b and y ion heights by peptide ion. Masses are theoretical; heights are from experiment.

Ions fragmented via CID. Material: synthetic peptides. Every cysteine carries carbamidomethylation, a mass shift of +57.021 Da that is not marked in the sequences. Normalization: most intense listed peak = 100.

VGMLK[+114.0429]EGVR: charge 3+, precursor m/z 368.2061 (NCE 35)
157.097	10.00 = b2;
166.108	2.00 = y3++;
175.119	11.00 = y1;
230.629	1.00 = y4++;
274.187	11.00 = y2;
288.138	18.99 = b3;
322.183	14.00 = b5++;
331.209	75.00 = y3;
351.698	79.98 = y5++;
386.705	15.00 = b6++;
401.222	29.00 = b4;
408.240	26.00 = y6++;
415.215	4.00 = b7++;
460.251	62.01 = y4;
464.750	5.00 = b8++;
473.761	32.01 = y7++;
502.271	100.00 = y8++;
643.360	3.00 = b5;
702.389	3.00 = y5

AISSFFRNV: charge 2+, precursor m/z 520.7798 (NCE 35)
185.128	21.00 = b2;
232.129	5.00 = y2;
272.160	8.00 = b3;
341.687	2.00 = y5++;
359.193	3.00 = b4;
388.230	17.00 = y3;
428.719	25.00 = y7++;
462.240	25.00 = b8++;
485.261	4.00 = y8++;
506.261	20.00 = b5;
535.299	66.02 = y4;
653.329	6.00 = b6;
682.367	23.00 = y5;
769.399	20.00 = y6;
809.430	16.00 = b7;
856.431	100.00 = y7;
923.473	5.00 = b8

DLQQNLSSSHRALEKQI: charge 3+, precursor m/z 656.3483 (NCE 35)
229.118	7.24 = b2;
260.160	2.90 = y2;
357.177	7.24 = b3;
388.255	2.90 = y3;
429.264	1.45 = y7++;
485.235	2.90 = b4;
497.793	4.35 = y8++;
517.298	2.90 = y4;
541.309	8.70 = y9++;
555.762	2.90 = b10++;
584.825	18.84 = y10++;
599.278	7.24 = b5;
628.341	50.73 = y11++;
630.382	4.35 = y5;
633.813	5.80 = b11++;
669.331	4.35 = b12++;
684.883	21.74 = y12++;
701.419	2.90 = y6;
712.362	7.24 = b6;
725.873	2.90 = b13++;
741.905	50.73 = y13++;
790.395	5.80 = b14++;
799.394	2.90 = b7;
805.934	100.00 = y14++;
854.442	33.33 = b15++;
857.520	2.90 = y7;
869.963	71.00 = y15++;
918.472	7.24 = b16++

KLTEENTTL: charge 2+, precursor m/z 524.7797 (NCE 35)
233.150	27.44 = y2;
242.186	5.88 = b2;
334.197	5.88 = y3;
343.234	9.80 = b3;
408.709	5.88 = b7++;
448.240	13.72 = y4;
459.232	49.02 = b8++;
472.277	15.69 = b4;
577.283	7.84 = y5;
601.319	23.54 = b5;
706.325	7.84 = y6;
715.362	17.65 = b6;
807.373	9.80 = y7;
816.410	56.88 = b7;
917.457	100.00 = b8

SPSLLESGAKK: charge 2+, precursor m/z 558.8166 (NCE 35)
185.092	12.00 = b2;
272.124	11.00 = b3;
275.208	4.00 = y2;
310.174	1.00 = y6++;
346.245	6.00 = y3;
366.716	25.00 = y7++;
385.208	14.00 = b4;
403.266	12.00 = y4;
423.258	3.00 = y8++;
466.774	68.99 = y9++;
485.764	3.00 = b10++;
490.298	46.00 = y5;
498.292	23.00 = b5;
515.301	60.01 = y10++;
619.341	68.02 = y6;
627.335	18.99 = b6;
714.367	10.00 = b7;
732.425	100.00 = y7;
771.388	5.00 = b8;
842.425	14.00 = b9;
845.509	37.01 = y8;
932.541	45.00 = y9;
970.520	18.01 = b10

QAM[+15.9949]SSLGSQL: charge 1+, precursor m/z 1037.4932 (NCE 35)
347.193	8.11 = y3;
404.214	5.40 = y4;
434.170	4.05 = b4;
517.298	41.89 = y5;
521.202	4.05 = b5;
604.330	28.37 = y6;
634.286	31.08 = b6;
691.362	54.05 = y7;
778.340	22.97 = b8;
838.398	100.00 = y8;
906.399	100.00 = b9;
909.435	5.40 = y9

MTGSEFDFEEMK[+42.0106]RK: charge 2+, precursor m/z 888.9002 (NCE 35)
303.214	5.00 = y2;
473.319	6.00 = y3;
505.260	6.00 = y7++;
506.192	7.00 = b5;
562.774	2.00 = y8++;
604.360	27.00 = y4;
636.308	12.00 = y9++;
653.260	11.00 = b6;
700.829	18.01 = y10++;
733.403	38.99 = y5;
737.797	4.00 = b12++;
744.345	15.00 = y11++;
768.287	23.00 = b7;
772.856	83.98 = y12++;
815.847	18.01 = b13++;
823.380	43.99 = y13++;
862.445	38.99 = y6;
915.355	4.00 = b8;
1009.514	100.00 = y7;
1044.398	8.00 = b9;
1124.541	45.00 = y8;
1173.440	10.00 = b10;
1271.609	58.98 = y9;
1304.481	2.00 = b11;
1400.651	9.00 = y10;
1474.587	4.00 = b12;
1487.683	6.00 = y11;
1544.705	13.00 = y12;
1630.688	3.00 = b13;
1645.753	1.00 = y13

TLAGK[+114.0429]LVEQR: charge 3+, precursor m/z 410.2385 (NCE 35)
215.139	12.00 = b2;
216.614	2.00 = y3++;
266.148	2.00 = y4++;
286.176	2.00 = b3;
303.178	3.00 = y2;
349.713	2.00 = b6++;
399.248	6.00 = b7++;
432.220	10.00 = y3;
443.759	1.00 = y6++;
472.270	7.00 = y7++;
507.788	100.00 = y8++;
531.289	4.00 = y4;
564.330	2.00 = y9++;
644.373	2.00 = y5

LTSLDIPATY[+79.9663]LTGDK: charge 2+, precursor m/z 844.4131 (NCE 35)
415.255	1.00 = b4;
420.209	2.00 = y4;
523.234	2.00 = y9++;
530.282	7.00 = b5;
533.293	1.00 = y5;
579.776	2.00 = y10++;
643.366	15.00 = b6;
693.831	1.00 = y12++;
737.347	7.00 = y13++;
776.323	3.00 = y6;
787.871	1.00 = y14++;
811.456	2.00 = b8;
877.370	4.00 = y7;
948.407	3.00 = y8;
1045.460	100.00 = y9;
1158.544	14.00 = y10;
1268.617	2.00 = b11;
1273.571	12.00 = y11;
1369.665	1.00 = b12;
1386.655	1.00 = y12;
1473.687	1.00 = y13;
1541.714	1.00 = b14

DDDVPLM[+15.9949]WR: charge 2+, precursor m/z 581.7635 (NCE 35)
231.061	2.00 = b2;
346.088	23.00 = b3;
359.689	4.00 = y5++;
361.198	5.00 = y2;
409.223	2.00 = y6++;
445.157	41.99 = b4;
466.737	2.00 = y7++;
508.234	2.00 = y3;
621.318	1.00 = y4;
718.370	100.00 = y5;
802.329	3.00 = b7;
817.439	2.00 = y6;
932.466	2.00 = y7;
988.408	1.00 = b8

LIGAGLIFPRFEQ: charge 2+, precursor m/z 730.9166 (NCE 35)
227.175	1.00 = b2;
284.197	2.00 = b3;
355.234	3.00 = b4;
412.255	12.00 = b5;
423.187	2.00 = y3;
525.340	23.00 = b6;
579.289	3.00 = y4;
593.361	5.00 = b11++;
617.833	7.00 = y11++;
638.424	28.00 = b7;
657.882	3.00 = b12++;
674.375	2.00 = y12++;
676.341	56.01 = y5;
785.492	18.01 = b8;
823.410	100.00 = y6;
882.545	1.00 = b9;
936.494	58.98 = y7;
1038.646	2.00 = b10;
1049.578	7.00 = y8;
1106.599	16.00 = y9;
1177.636	2.00 = y10;
1185.714	2.00 = b11;
1234.658	12.00 = y11;
1314.757	5.00 = b12